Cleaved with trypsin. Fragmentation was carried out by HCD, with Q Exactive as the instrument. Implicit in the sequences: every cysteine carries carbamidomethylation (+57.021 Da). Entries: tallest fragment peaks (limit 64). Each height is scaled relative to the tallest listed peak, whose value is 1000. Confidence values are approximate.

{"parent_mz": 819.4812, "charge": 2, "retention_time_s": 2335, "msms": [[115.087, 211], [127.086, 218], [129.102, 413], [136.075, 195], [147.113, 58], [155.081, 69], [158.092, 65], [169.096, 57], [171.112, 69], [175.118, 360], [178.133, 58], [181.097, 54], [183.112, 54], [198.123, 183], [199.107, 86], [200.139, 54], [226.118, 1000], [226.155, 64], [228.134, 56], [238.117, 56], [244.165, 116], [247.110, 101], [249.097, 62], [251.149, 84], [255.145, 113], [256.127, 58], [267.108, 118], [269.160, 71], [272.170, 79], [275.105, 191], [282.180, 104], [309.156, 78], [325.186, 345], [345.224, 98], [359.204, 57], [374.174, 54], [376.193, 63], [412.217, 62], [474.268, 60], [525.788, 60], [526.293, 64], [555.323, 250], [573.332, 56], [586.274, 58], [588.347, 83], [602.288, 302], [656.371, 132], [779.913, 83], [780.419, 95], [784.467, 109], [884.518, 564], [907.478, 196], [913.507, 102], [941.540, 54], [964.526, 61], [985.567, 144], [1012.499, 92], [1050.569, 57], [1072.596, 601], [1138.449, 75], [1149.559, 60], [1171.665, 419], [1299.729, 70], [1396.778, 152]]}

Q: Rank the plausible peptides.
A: KLPQVSTPTLVEVAR [99%]

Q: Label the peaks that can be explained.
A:
y1-NH3 158.092
y1 175.118
PQV internal 325.186
y3 345.224
PQVS internal 412.217
y4 474.268
y5-H2O 555.323
y5 573.332
y8 884.518
y9 985.567
y10 1072.596
y11 1171.665
y12 1299.729
y13 1396.778

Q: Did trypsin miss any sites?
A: The missed-cleavage count is 1, with no cut after K1.

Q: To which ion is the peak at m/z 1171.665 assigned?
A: At m/z 1171.665 the ion is y11, which denotes the last 11 residues (VSTPTLVEVAR), charge 1+.

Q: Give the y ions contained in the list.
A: y1, y3, y4, y5, y8, y9, y10, y11, y12 and y13.